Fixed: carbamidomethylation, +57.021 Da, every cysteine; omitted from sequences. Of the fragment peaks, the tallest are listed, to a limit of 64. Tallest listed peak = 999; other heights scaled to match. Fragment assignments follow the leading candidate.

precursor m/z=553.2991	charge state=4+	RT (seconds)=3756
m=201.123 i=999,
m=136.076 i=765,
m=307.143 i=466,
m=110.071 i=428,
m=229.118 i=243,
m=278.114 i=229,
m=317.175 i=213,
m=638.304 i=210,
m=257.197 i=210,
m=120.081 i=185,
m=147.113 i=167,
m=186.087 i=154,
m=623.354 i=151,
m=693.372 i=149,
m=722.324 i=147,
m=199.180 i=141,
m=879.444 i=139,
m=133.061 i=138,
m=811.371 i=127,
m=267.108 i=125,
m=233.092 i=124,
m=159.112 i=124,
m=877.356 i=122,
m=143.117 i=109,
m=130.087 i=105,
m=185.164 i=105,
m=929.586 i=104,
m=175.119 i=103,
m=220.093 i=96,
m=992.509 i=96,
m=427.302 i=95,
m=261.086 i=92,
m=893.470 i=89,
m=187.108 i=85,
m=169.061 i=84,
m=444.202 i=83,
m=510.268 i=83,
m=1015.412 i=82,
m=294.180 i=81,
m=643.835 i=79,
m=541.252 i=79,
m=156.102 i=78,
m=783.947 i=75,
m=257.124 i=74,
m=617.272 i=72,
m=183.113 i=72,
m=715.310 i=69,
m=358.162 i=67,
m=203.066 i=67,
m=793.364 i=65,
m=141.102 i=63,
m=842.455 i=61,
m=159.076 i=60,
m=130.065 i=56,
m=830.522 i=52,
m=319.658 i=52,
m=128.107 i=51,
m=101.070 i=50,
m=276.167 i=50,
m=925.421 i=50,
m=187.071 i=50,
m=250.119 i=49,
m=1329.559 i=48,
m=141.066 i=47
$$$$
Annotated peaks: y1 +K = 147.113, y2 +C = 307.143, y3 +H = 444.202, y4 +P = 541.252, y5 +P = 638.304, y5²⁺ = 319.658, y14²⁺ = 783.947, b2 +GQ = 186.087, y1-NH3 = 130.087, b2-NH3 = 169.061, b12-NH3²⁺ = 643.835, int VPP = 294.180, int LDE = 358.162, imm Q = 101.070, imm H = 110.071
Peptide call: GQLDETPLVRPPGLVPPHCK, 0.90
Chemical formula: C98H160N28O28S
Precursor mass error: -0.2 ppm
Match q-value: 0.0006
Measured neutral mass: 2209.167 Da
Order taken from the database: G1-Q2, L3-T6, P7-V15

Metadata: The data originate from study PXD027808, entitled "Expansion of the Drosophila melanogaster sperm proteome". The sample comes from Drosophila melanogaster. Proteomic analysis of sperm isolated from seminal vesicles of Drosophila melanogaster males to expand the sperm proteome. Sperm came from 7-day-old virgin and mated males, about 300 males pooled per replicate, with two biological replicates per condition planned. Experimental condition: strain: w1118; material: sperm from seminal vesicles; time: 7 days old; medium: cornmeal medium. Proteins were digested with trypsin. Recorded on Q Exactive.